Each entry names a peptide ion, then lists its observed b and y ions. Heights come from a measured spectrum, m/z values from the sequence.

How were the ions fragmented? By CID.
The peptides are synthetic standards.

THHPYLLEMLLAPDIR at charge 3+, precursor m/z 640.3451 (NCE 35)
288.2030	70	y2
342.7056	10	y6(2+)
376.1728	20	b3
431.7321	20	b7(2+)
464.7679	20	y8(2+)
496.2534	40	b8(2+)
500.2827	430	y4
529.2892	10	y9(2+)
561.7737	100	b9(2+)
571.3198	420	y5
585.8312	10	y10(2+)
618.3157	739	b10(2+)
674.8577	809	b11(2+)
684.4039	290	y6
710.3763	999	b12(2+)
758.9027	10	b13(2+)
797.4880	50	y7
816.4161	70	b14(2+)
840.9608	10	y14(2+)
872.9582	10	b15(2+)
928.5284	10	y8
991.4996	20	b8
1122.5400	20	b9

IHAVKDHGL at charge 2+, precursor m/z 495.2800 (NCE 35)
189.1234	10	y2
251.1503	599	b2
322.1874	180	b3
326.1823	50	y3
401.2219	130	b7(2+)
421.2558	80	b4
429.7327	190	b8(2+)
438.7379	859	y8(2+)
441.2092	40	y4
549.3508	10	b5
569.3042	80	y5
664.3777	30	b6
668.3726	210	y6
739.4097	999	y7
801.4366	30	b7

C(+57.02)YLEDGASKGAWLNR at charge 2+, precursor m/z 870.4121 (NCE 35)
289.1619	20	y2
324.1013	80	b2
402.2459	30	y3
437.1853	150	b3
466.2591	10	y8(2+)
530.2883	90	y10(2+)
541.2346	20	b10(2+)
566.2279	40	b4
587.8018	30	y11(2+)
588.3253	130	y4
652.3231	50	y12(2+)
659.3624	50	y5
669.7928	20	b12(2+)
681.2549	280	b5
708.8651	180	y13(2+)
716.3839	330	y6
738.2763	20	b6
783.3563	20	b14(2+)
790.3968	40	y14(2+)
809.3134	40	b7
844.4788	110	y7
896.3455	30	b8
931.5108	450	y8
1002.5479	40	y9
1024.4404	20	b9
1059.5695	999	y10
1081.4619	20	b10
1152.4990	50	b11
1174.5963	230	y11
1303.6389	140	y12
1338.5784	30	b12
1416.7230	90	y13
1451.6624	20	b13
1565.7053	40	b14

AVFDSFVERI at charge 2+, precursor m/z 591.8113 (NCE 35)
171.1128	30	b2
288.2030	140	y2
318.1812	40	b3
332.1949	40	y5(2+)
375.7109	20	y6(2+)
417.2456	170	y3
433.2082	110	b4
506.7585	539	y8(2+)
516.3140	220	y4
520.2402	110	b5
526.2640	999	b9(2+)
556.2928	80	y9(2+)
663.3824	150	y5
667.3086	90	b6
750.4145	150	y6
766.3770	110	b7
865.4414	180	y7
895.4196	130	b8
1012.5098	380	y8
1051.5208	90	b9

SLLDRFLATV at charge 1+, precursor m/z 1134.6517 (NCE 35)
429.2344	20	b4
550.3235	30	y5
585.3355	150	b5
706.4246	999	y6
732.4039	80	b6
821.4516	30	y7
845.4880	80	b7
916.5251	110	b8
934.5356	50	y8
1017.5728	140	b9
1047.6198	20	y9

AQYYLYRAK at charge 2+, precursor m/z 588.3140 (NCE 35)
200.1030	280	b2
218.1499	30	y2
363.1663	230	b3
374.2510	140	y3
407.2345	10	y6(2+)
479.7427	30	b7(2+)
488.7662	749	y7(2+)
526.2296	80	b4
537.3143	480	y4
552.7955	140	y8(2+)
639.3137	70	b5
650.3984	490	y5
802.3770	30	b6
813.4617	749	y6
958.4781	200	b7
976.5251	999	y7
1029.5153	140	b8

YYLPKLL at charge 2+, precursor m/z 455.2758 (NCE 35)
245.1860	20	y2
292.2125	20	y5(2+)
327.1339	659	b2
373.2809	60	y3
389.7285	20	b6(2+)
440.2180	789	b3
470.3337	589	y4
583.4178	999	y5
665.3657	10	b5
746.4811	70	y6
778.4498	60	b6

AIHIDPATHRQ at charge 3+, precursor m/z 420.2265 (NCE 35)
147.0764	10	y1
185.1284	20	b2
271.1457	40	y4(2+)
303.1775	10	y2
322.1874	50	b3
324.1792	20	b6(2+)
355.1906	999	y6(2+)
359.6978	10	b7(2+)
410.2216	20	b8(2+)
412.7041	20	y7(2+)
440.2365	40	y3
469.2462	120	y8(2+)
537.7756	170	y9(2+)
541.2841	70	y4
550.2984	410	b5
556.8016	40	b10(2+)
709.3740	10	y6
718.3882	20	b7

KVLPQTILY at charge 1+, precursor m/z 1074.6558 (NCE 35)
438.3075	10	b4
509.2970	30	y4
566.3661	50	b5
667.4138	100	b6
734.4083	519	y6
780.4978	819	b7
847.4924	180	y7
893.5818	999	b8

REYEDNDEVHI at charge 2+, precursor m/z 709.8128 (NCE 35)
269.1608	220	y2
286.1510	20	b2
368.2292	80	y3
497.2718	60	y4
526.2018	20	b8(2+)
567.2409	10	y9(2+)
575.7360	10	b9(2+)
578.2569	70	b4
644.2654	999	b10(2+)
693.2839	220	b5
726.3417	90	y6
807.3268	20	b6
841.3687	30	y7
922.3537	200	b7
1051.3964	300	b8
1133.4746	40	y9
1150.4647	839	b9

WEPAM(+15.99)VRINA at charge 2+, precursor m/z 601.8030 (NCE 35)
286.6794	20	y5(2+)
316.1292	260	b2
317.1819	40	y3
360.1971	20	y6(2+)
413.1819	20	b3
443.7156	40	b7(2+)
444.2420	999	y8(2+)
473.2831	50	y4
484.2191	40	b4
500.2577	90	b8(2+)
508.7633	60	y9(2+)
557.2791	300	b9(2+)
572.3515	130	y5
631.2545	20	b5
719.3868	30	y6
730.3229	40	b6
790.4240	30	y7
886.4240	20	b7
887.4767	679	y8
999.5081	20	b8
1016.5193	10	y9

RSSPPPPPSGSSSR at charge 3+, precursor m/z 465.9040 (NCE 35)
214.6162	100	b4(2+)
244.1404	60	b2
263.1426	539	b5(2+)
311.6690	549	b6(2+)
331.1725	70	b3
360.1954	999	b7(2+)
387.6907	120	y8(2+)
408.7218	40	b8(2+)
428.2252	90	b4
436.2150	70	y4
452.2378	60	b9(2+)
480.7485	10	b10(2+)
484.7434	20	y10(2+)
493.2365	30	y5
524.2645	20	b11(2+)
525.2780	60	b5
533.2698	40	y11(2+)
567.7805	20	b12(2+)
576.7858	40	y12(2+)
580.2686	40	y6
622.3307	80	b6
677.3213	420	y7
774.3741	220	y8
871.4268	20	y9

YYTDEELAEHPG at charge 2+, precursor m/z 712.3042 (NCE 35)
310.1510	230	y3
327.1339	160	b2
428.1816	70	b3
439.1936	140	y4
510.2307	659	y5
543.2086	60	b4
549.2409	40	y10(2+)
623.3148	260	y6
626.2618	40	b10(2+)
630.7726	50	y11(2+)
672.2512	110	b5
752.3574	220	y7
801.2938	100	b6
881.4000	140	y8
914.3778	370	b7
985.4149	150	b8
996.4269	240	y9
1097.4746	999	y10
1114.4575	420	b9
1251.5165	270	b10
1260.5378	20	y11

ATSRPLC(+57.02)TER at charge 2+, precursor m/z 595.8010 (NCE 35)
175.1190	113	y1
304.1616	32	y2
388.1920	113	y6(2+)
405.2092	48	y3
416.2252	258	b4
444.2238	32	b8(2+)
466.2426	64	y7(2+)
508.7451	32	b9(2+)
509.7585	145	y8(2+)
513.2780	32	b5
560.2824	129	y9(2+)
565.2399	354	y4
626.3621	97	b6
678.3239	32	y5
775.3767	999	y6
786.3927	81	b7
887.4404	81	b8
1016.4830	580	b9
1018.5098	32	y8